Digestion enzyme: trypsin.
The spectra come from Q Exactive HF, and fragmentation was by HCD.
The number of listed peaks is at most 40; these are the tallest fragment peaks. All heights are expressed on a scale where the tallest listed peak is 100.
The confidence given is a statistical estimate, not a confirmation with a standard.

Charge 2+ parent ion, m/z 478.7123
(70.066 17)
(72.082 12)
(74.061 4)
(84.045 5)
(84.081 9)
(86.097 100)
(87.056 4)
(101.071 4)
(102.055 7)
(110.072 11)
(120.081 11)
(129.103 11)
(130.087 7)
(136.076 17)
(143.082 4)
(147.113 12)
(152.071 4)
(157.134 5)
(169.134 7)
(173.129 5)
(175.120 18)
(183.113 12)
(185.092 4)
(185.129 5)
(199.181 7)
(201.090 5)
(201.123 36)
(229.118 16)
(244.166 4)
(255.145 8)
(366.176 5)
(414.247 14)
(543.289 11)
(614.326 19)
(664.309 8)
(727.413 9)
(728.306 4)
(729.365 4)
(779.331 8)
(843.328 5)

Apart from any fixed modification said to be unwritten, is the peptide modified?
Yes, it has oxidation on M5.

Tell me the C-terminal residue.
The residue is arginine (R).

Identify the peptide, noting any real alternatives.
IDYQM(ox)DR
Chance of being right: 95%
Close rivals: none close

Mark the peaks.
84.05 = imm. Q-NH3, 86.10 = imm. L/I, 101.07 = imm. Q, 136.08 = imm. Y, 175.12 = y1, 201.12 = a2, 229.12 = b2, 664.31 = y5-CH4SO, 728.31 = y5, 779.33 = y6-CH4SO, 843.33 = y6

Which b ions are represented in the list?
b2.

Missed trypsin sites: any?
No site was missed.

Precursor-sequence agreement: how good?
The error is +3.3 ppm relative to the theoretical m/z of 478.7107.